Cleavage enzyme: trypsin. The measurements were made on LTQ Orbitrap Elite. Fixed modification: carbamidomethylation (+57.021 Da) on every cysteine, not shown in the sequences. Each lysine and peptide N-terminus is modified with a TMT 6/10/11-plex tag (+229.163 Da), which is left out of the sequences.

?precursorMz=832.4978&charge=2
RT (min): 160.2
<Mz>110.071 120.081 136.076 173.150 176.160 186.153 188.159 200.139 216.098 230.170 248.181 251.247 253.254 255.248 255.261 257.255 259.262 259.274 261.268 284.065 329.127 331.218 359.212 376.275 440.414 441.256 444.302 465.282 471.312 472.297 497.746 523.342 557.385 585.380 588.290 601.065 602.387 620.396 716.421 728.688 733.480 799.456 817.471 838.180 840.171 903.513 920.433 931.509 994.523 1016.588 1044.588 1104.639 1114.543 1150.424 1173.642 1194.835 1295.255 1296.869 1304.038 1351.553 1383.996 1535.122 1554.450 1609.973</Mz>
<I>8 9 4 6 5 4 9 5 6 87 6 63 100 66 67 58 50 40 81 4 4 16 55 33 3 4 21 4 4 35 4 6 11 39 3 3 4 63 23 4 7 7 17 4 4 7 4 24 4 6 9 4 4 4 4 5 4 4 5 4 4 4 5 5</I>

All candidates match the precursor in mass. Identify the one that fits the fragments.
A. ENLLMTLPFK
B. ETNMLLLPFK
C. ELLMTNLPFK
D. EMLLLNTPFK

Choice C (ELLMTNLPFK). Matching b and y ions: 7 for A, 7 for B, 11 for C and 6 for D.

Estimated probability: 0.99
Marked peaks:
120.081,F immonium
230.170,intact tag
331.218,a1
359.212,b1
376.275,y1
444.302,a2
472.297,b2
523.342,y2
557.385,a3
585.380,b3
602.387,y3-H2O
620.396,y3
716.421,b4
733.480,y4
799.456,b5-H2O
817.471,b5
903.513,a6
931.509,b6
1044.588,b7